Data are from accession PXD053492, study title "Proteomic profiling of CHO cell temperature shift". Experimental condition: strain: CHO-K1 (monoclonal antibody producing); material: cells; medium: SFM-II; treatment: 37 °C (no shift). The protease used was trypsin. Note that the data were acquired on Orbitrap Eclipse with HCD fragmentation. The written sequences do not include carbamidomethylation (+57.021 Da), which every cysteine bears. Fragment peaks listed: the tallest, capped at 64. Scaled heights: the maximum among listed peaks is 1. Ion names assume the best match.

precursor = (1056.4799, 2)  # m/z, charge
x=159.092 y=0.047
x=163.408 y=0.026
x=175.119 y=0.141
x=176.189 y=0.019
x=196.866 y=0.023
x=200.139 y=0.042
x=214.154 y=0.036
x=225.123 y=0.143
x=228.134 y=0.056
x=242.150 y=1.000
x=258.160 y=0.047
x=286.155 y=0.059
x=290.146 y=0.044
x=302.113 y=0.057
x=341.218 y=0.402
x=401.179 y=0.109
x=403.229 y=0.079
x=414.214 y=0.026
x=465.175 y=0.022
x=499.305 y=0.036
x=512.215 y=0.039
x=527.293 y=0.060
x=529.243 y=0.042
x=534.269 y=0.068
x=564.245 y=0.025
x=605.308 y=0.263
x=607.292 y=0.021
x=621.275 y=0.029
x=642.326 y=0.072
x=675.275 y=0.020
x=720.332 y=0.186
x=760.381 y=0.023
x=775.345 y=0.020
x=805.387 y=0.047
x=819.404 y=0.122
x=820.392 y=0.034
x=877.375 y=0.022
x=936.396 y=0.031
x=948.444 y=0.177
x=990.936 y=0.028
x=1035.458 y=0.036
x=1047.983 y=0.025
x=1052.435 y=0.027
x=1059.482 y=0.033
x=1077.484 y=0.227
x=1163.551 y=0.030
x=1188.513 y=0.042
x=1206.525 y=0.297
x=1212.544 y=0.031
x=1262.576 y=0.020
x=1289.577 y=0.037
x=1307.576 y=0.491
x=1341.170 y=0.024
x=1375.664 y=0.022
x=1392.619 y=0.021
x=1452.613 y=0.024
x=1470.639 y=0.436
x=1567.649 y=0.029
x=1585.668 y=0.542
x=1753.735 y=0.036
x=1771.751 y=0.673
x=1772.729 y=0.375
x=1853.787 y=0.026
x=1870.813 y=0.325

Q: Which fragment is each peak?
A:
y1 +R: 175.119
y2 +D: 290.146
y3 +L: 403.229
y4 +M: 534.269
y5 +A: 605.308
y6 +D: 720.332
y7 +V: 819.404
y8 +E: 948.444
y9 +E: 1077.484
y10 +E: 1206.525
y11 +T: 1307.576
y12 +Y: 1470.639
y13 +D: 1585.668
y14 +W: 1771.751
y15 +V: 1870.813
b2 +IQ: 242.150
b3 +V: 341.218
b4 +W: 527.293
b5 +D: 642.326
b6 +Y: 805.387
b11: 1392.619
y9-H2O: 1059.482
y10-H2O: 1188.513
y11-H2O: 1289.577
y13-H2O: 1567.649
y14-H2O: 1753.735
y14-H2O++: 877.375
y15-NH3: 1853.787
y16-H2O++: 990.936
b2-NH3: 225.123
a2: 214.154
a4: 499.305
internal QV-CO: 200.139
internal QV: 228.134
internal VW-CO: 258.160
internal VW: 286.155
internal WD: 302.113
internal VWD: 401.179
internal QVW: 414.214
internal WDY: 465.175
internal QVWD: 529.243
internal VWDY: 564.245
immonium W: 159.092

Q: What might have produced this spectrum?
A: IQVWDYTEEEVDAMLDR, near certain, 99%

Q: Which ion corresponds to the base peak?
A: The annotation at m/z 242.150 is b2, which stands for the first 2 residues (IQ), charge 1+.

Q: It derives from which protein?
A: 2'-deoxynucleoside 5'-phosphate N-hydrolase 1 (Dnph1, G3HYT5), residues 129 to 145.